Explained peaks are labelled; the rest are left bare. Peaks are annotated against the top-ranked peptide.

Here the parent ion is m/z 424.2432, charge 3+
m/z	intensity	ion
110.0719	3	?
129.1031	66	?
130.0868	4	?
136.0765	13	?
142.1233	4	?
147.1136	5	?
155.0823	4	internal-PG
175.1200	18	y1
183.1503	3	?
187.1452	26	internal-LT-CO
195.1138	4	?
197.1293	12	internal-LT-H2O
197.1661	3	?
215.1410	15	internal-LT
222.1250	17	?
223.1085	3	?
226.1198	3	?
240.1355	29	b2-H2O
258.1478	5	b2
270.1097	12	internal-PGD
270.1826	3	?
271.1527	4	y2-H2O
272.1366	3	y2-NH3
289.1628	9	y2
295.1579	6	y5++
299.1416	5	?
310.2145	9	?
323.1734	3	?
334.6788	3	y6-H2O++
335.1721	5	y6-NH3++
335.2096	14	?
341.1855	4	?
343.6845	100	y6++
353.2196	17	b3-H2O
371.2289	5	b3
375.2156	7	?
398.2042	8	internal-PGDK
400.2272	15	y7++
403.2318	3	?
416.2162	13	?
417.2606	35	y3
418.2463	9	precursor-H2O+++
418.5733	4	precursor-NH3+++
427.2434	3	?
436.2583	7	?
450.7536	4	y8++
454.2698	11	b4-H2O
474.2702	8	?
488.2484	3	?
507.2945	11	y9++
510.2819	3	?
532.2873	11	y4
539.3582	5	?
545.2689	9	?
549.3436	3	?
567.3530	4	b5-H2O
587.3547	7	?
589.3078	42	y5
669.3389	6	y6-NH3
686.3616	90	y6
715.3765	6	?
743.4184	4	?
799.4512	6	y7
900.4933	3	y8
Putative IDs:
  Q[Deamidated]KLTLPGDKNR, 99%
Modified residues: deamidation on Q1 | Formula: C54H95N17O18 | Error: +2.9 ppm | Explained intensity: 68% | Backbone bonds with an ion: 9 of 10 | Taxon: Homo sapiens | Neutral mass: 1269.708 Da | Stretches of unproven order: Q1-K2

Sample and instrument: Source species: Homo sapiens. The peptides come from proteins digested with trypsin. Fragmentation | HCD.